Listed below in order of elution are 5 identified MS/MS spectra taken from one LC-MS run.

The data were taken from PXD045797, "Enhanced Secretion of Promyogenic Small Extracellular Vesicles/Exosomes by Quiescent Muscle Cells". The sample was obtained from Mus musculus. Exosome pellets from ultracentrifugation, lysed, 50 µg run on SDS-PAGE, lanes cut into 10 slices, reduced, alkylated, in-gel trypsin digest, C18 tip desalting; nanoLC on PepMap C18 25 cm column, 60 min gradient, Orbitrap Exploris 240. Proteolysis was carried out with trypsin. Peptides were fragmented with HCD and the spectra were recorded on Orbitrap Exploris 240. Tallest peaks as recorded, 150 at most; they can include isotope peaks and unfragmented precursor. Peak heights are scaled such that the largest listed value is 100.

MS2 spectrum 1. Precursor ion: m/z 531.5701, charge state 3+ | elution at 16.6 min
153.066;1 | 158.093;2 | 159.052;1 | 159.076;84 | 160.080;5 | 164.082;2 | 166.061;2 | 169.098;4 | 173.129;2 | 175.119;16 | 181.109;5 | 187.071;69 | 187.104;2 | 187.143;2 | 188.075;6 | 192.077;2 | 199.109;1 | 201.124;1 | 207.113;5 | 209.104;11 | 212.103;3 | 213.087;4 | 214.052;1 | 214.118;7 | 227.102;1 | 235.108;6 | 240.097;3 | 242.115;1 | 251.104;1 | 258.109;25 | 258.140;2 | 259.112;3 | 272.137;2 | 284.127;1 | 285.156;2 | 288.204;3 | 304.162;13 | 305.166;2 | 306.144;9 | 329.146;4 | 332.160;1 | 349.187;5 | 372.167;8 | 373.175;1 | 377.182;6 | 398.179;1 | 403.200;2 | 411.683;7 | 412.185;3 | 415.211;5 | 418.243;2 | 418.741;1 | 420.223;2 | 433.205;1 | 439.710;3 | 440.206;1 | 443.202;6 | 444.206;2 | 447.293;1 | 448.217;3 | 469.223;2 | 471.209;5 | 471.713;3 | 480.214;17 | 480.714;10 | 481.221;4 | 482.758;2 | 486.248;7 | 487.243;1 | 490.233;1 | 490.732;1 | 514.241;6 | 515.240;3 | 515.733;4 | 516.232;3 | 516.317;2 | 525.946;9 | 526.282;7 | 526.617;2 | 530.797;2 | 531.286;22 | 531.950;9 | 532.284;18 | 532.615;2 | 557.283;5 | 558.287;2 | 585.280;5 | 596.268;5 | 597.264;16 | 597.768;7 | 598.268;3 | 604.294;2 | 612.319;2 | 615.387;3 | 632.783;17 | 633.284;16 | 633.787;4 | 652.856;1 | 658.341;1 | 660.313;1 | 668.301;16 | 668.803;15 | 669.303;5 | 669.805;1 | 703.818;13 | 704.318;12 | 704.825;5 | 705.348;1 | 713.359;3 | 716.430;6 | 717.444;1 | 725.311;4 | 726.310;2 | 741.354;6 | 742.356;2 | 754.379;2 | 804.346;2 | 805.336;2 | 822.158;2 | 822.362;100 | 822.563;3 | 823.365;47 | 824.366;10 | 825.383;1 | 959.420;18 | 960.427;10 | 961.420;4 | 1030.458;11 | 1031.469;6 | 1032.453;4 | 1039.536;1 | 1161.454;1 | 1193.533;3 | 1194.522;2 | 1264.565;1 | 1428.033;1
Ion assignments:
ion	m/z
y1 +R	175.119
y2 +E	304.162
y3 +E	433.205
y4 +Y	596.268
y5 +E	725.311
y6 +P	822.362
y6²⁺	411.683
y7 +H	959.420
y7²⁺	480.214
y8 +A	1030.458
y8²⁺	515.733
y9 +Y	1193.533
y9²⁺	597.264
y10 +A	1264.565
y10²⁺	632.783
y11²⁺ +A	668.301
y12²⁺ +A	703.818
b2 +DA	187.071
b3 +A	258.109
b4 +A	329.146
y1-NH3	158.093
y6-H2O	804.346
y6-NH3	805.336
y7-H2O²⁺	471.209
b3-H2O	240.097
a2	159.076
internal-AH-CO	181.109
internal-PE-CO	199.109
internal-AY-CO	207.113
internal-AH	209.104
internal-AAA	214.118
internal-PE	227.102
internal-AY	235.108
internal-AAAA	285.156
internal-AAY	306.144
internal-YAH	372.167
internal-AAAY	377.182
internal-AYAH	443.202
internal-YAHP	469.223
a2 13C	160.080
b2 13C	188.075
b3 13C	259.112
y2 13C	305.166
internal-YAH 13C	373.175
y6²⁺ 13C	412.185
internal-AYAH 13C	444.206
y7-H2O²⁺ 13C	471.713
y7²⁺ 13C	480.714
y8²⁺ 13C	516.232
y9²⁺ 13C	597.768
y9²⁺ 13C2	598.268
y10²⁺ 13C	633.284
y10²⁺ 13C2	633.787
y11²⁺ 13C	668.803
y11²⁺ 13C2	669.303
y11²⁺ 13C3	669.805
y12²⁺ 13C	704.318
y12²⁺ 13C2	704.825
y5 13C	726.310
y6 13C	823.365
y6 13C2	824.366
y7 13C	960.427
y8 13C	1031.469
Likeliest peptide: DAAAAYAHPEYEER [0.99]
Elemental formula: C69H97N19O25 | Theoretical neutral mass: 1591.6903 Da | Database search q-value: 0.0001 | Organism: Mus musculus | Stretches of unproven order: D1-A2

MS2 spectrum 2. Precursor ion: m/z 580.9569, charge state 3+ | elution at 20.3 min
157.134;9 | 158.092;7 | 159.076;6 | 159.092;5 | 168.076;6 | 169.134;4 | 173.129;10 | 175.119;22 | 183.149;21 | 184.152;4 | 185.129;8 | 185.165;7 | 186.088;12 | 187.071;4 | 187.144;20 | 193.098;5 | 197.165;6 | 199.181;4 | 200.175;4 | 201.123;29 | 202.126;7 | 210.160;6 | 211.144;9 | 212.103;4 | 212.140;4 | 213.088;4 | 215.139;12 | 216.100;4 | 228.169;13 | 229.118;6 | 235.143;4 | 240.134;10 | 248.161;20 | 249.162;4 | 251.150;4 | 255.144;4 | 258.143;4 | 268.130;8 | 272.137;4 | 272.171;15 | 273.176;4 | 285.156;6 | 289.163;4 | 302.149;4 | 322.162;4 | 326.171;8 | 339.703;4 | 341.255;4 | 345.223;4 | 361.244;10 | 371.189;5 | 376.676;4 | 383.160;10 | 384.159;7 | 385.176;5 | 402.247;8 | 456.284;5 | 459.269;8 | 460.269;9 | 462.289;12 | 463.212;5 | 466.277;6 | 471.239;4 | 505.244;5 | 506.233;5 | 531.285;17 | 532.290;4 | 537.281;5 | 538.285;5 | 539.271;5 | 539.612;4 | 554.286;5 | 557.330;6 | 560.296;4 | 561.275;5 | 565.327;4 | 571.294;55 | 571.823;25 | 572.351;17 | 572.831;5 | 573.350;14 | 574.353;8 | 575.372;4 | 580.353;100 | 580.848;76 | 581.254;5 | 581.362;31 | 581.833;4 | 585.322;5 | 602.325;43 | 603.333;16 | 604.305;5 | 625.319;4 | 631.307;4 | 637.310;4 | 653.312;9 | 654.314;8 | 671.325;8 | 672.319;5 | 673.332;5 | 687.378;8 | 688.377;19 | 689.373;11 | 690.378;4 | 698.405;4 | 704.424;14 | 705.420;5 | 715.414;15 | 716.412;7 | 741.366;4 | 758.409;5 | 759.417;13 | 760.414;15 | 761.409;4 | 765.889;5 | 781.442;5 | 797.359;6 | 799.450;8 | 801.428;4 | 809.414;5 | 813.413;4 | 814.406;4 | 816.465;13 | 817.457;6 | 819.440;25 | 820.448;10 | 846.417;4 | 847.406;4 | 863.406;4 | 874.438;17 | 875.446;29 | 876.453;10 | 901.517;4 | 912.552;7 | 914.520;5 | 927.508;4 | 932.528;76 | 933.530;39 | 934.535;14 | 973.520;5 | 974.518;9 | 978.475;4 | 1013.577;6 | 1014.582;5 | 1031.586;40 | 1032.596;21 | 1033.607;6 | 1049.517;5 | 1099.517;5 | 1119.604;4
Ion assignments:
ion	m/z
y1 +R	175.119
y2 +N	289.163
y3 +L	402.247
y4 +E	531.285
y5 +A	602.325
y6 +L	715.414
y7 +T	816.465
y9²⁺ +EQ	537.281
b4	505.244
b6 +YE	797.359
b7²⁺ +Q	463.212
y1-NH3	158.092
y2-NH3	272.137
y8-NH3	927.508
b2-CH4SO	212.140
b9-H2O²⁺	561.275
y4 13C	532.290
y5 13C	603.333
y6 13C	716.412
Likeliest peptide: M[Oxidation]KTQYEQTLAELNR [0.90]
Elemental formula: C73H121N21O26S | Theoretical neutral mass: 1739.8512 Da | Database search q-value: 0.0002 | Organism: Mus musculus | Stretches of unproven order: M1-Q4

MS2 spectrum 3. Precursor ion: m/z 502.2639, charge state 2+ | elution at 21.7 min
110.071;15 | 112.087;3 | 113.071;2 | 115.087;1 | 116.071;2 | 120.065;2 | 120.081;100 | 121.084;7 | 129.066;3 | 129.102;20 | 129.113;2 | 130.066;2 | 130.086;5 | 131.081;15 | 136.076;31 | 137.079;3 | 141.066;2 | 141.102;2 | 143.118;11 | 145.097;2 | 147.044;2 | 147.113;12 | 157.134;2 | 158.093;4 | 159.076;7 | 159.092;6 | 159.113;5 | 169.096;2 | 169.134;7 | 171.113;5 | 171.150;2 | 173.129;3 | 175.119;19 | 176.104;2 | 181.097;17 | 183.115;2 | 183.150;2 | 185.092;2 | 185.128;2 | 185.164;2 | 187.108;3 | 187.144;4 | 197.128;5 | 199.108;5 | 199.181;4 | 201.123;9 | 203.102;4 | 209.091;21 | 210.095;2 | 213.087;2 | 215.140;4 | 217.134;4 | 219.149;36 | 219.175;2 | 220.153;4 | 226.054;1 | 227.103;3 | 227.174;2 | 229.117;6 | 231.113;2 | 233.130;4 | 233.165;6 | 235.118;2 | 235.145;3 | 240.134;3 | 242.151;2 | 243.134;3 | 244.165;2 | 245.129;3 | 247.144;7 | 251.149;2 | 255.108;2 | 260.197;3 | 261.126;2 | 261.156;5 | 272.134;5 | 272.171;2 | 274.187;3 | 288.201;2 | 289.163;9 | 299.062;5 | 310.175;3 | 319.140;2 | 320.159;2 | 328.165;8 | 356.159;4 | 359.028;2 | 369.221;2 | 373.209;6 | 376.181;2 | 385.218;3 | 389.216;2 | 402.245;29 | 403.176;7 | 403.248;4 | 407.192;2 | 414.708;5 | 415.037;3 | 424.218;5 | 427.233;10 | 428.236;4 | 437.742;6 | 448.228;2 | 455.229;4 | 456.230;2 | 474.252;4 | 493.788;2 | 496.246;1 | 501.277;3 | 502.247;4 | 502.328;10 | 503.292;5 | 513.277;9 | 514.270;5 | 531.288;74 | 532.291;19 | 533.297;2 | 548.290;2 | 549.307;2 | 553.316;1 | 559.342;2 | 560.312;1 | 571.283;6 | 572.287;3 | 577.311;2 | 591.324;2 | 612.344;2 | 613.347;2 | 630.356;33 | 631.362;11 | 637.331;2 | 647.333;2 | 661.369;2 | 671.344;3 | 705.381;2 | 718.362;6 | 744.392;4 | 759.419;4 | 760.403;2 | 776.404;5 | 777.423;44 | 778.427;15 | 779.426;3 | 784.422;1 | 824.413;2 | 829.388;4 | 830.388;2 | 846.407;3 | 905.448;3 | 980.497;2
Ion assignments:
ion	m/z
y1 +R	175.119
y2 +N	289.163
y3 +L	402.245
y4 +E	531.288
y5 +V	630.356
y6 +F	777.423
y6²⁺	389.216
y7²⁺ +P	437.742
b2 +EP	227.103
y1-NH3	158.093
y2-NH3	272.134
y3-NH3	385.218
y4-H2O	513.277
y5-H2O	612.344
y6-H2O	759.419
y6-NH3	760.403
b2-H2O	209.091
b3-H2O	356.159
b4-H2O	455.229
a2	199.108
internal-VE-CO	201.123
internal-EL-CO	215.140
internal-PF-CO	217.134
internal-FV-CO	219.149
internal-VE	229.117
internal-EL	243.134
internal-PF	245.129
internal-FV	247.144
immonium R-NH3	112.087
immonium F	120.081
immonium R	129.113
immonium F 13C	121.084
b2-H2O 13C	210.095
internal-FV-CO 13C	220.153
y3 13C	403.248
b4-H2O 13C	456.230
y4 13C	532.291
y4 13C2	533.297
y5-H2O 13C	613.347
y5 13C	631.362
y6 13C	778.427
y6 13C2	779.426
Likeliest peptide: EPFVELNR [0.99]
Elemental formula: C45H70N12O14 | Theoretical neutral mass: 1002.5134 Da | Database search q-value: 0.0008 | Organism: Mus musculus | Stretches of unproven order: none

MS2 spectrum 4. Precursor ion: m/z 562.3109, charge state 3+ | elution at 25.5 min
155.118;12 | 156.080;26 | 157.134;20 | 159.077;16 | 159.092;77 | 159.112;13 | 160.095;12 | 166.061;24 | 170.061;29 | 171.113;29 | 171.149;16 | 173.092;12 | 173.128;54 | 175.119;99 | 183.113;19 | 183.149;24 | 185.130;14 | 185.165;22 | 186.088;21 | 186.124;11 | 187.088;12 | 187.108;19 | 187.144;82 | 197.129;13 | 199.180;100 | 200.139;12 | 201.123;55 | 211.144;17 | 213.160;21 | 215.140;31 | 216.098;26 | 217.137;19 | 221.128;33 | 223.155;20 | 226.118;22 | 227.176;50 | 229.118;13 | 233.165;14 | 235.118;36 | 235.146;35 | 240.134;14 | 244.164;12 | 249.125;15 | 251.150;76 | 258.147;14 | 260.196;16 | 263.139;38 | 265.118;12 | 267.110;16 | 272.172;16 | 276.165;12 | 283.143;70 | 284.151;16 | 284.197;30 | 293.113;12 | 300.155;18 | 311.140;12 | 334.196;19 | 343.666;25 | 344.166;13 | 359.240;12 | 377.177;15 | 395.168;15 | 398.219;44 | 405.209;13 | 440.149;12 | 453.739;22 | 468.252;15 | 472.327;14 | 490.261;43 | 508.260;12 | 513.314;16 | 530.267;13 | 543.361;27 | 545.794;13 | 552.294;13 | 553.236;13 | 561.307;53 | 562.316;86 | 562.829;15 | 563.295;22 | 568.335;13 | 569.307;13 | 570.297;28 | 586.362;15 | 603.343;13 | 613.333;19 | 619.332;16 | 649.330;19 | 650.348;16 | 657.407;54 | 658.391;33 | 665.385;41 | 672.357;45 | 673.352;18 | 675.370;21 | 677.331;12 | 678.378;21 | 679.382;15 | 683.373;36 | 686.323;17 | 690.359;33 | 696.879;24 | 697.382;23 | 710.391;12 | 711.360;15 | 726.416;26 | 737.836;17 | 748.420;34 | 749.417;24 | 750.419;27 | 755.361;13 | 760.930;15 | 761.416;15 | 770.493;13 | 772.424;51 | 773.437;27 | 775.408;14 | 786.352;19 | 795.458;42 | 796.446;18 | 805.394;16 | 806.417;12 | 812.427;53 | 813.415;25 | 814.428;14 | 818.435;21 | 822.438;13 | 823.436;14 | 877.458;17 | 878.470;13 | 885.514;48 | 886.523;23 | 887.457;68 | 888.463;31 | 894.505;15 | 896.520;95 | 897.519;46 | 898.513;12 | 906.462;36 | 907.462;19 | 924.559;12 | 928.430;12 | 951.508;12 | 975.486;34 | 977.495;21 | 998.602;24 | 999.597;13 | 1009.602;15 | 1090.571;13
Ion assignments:
ion	m/z
y1 +R	175.119
y3 +AI	359.240
y4 +L	472.327
y5 +A	543.361
y6 +D	658.391
y7 +N	772.424
y8 +L	885.514
y9 +L	998.602
y10²⁺ +H	568.335
y13²⁺ +DAA	696.879
y14²⁺ +K	760.930
b6	686.323
b6²⁺	343.666
b13-NH3²⁺	690.359
b6²⁺ 13C	344.166
y13²⁺ 13C	697.382
y8 13C	886.523
y9 13C	999.597
Likeliest peptide: YKDAAHLLNDALAIR as its M+1 isotope [0.90]
Elemental formula: C75H122N22O22 | Theoretical neutral mass: 1682.9104 Da | Stretches of unproven order: D3-A5, A13-I14
Probably mixed in: ILGLLDTHLK (2+, m/z 561.85): b2 227.176, y2 260.196, b3 284.197, y5 613.333, y6 726.416, y8 896.520, y9 1009.602

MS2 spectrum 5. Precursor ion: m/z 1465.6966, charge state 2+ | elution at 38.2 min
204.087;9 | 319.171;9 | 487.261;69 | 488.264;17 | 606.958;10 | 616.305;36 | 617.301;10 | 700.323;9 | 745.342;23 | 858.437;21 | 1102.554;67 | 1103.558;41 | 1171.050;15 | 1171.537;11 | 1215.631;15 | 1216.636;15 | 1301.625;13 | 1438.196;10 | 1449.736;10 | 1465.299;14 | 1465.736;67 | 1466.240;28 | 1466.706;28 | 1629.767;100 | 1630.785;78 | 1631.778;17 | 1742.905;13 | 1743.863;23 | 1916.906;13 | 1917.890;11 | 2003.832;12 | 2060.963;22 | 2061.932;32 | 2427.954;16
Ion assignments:
ion	m/z
y3 +SGR	319.171
y5 +PA	487.261
y6 +E	616.305
y7 +E	745.342
y8 +L	858.437
y10 +PF	1102.554
y11 +L	1215.631
y15	1629.767
y17 +C[Propionamide]L	1916.906
y19 +GS	2060.963
b7	700.323
b13	1301.625
y5 13C	488.264
y10 13C	1103.558
y11 13C	1216.636
Likeliest peptide: GLEDLDGGLGSC[Propionamide]LPSDDLPFLEEPASGR [0.90]
Elemental formula: C125H196N32O47S | Theoretical neutral mass: 2929.3651 Da | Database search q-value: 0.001 | Organism: Mus musculus | Stretches of unproven order: G1-G7, G8-L9, G10-S11, C12-L13, P14-D17, P19-F20, P24-A25, S26-R28